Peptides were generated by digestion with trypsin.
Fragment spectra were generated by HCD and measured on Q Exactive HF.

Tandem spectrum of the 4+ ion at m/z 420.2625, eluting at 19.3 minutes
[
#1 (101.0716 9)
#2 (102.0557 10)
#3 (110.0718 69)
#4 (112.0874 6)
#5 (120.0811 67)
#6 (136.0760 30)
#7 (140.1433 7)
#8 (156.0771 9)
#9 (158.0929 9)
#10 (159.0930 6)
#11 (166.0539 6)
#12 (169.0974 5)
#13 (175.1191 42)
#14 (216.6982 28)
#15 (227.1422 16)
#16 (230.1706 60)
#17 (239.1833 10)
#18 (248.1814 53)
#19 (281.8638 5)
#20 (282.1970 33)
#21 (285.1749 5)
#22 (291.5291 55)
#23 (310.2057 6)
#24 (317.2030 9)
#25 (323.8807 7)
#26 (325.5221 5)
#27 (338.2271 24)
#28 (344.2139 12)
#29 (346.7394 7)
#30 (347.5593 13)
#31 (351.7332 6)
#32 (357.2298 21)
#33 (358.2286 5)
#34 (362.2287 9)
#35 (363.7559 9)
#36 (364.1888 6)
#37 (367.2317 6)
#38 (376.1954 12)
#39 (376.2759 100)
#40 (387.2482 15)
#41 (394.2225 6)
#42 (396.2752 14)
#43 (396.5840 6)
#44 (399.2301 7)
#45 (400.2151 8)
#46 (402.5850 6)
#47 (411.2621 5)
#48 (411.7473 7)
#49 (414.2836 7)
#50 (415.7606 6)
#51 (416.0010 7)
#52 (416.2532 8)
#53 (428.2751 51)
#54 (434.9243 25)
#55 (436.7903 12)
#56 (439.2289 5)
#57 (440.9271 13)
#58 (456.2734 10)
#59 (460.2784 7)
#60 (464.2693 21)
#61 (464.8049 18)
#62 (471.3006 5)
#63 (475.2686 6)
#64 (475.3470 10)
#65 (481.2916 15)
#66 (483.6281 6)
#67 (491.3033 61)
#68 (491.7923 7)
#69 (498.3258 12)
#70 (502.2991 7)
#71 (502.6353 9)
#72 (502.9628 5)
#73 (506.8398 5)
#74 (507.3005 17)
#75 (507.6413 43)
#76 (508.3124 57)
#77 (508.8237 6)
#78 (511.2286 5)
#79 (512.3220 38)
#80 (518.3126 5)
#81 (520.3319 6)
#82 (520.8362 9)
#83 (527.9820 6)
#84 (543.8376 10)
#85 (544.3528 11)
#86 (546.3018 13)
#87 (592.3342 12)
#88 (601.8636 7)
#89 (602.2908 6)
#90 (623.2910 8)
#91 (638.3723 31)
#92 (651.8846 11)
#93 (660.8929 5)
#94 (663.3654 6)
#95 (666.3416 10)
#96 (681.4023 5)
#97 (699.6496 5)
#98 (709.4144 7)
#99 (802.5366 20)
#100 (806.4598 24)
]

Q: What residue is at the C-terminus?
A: K (lysine).

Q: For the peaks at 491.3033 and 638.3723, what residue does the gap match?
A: Gap: 147.0690 | Match: phenylalanine (F) | Residue mass: 147.0684

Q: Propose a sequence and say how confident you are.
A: (+229.16)-RK(+229.16)EPAFDK(+229.16) (95%)

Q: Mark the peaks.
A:
376.2759 → y1
120.0811 → Imm-F
491.3033 → y2
230.1706 → tag ion
291.5291 → b3+++
428.2751 → b3-NH3++
512.3220 → b5-NH3++
638.3723 → y3
434.9243 → b7+++
806.4598 → y5
347.5593 → b5+++
436.7903 → b3++
651.8846 → b7++
102.0557 → Imm-E
363.7559 → b2-NH3++
520.8362 → b5++
709.4144 → y4
323.8807 → b4+++
112.0874 → Imm-R-NH3
396.5840 → b6+++
415.7606 → p-H2O++++

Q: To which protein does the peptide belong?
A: Glycine N-methyltransferase (Gnmt, P13255), residues 103 to 110.

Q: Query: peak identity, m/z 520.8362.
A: m/z 520.8362: b5++, the first 5 residues (RKEPA), charge 2+.

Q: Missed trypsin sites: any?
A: Yes; the enzyme missed 2, after R1 and K2.

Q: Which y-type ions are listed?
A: y1, y2, y3, y4 and y5.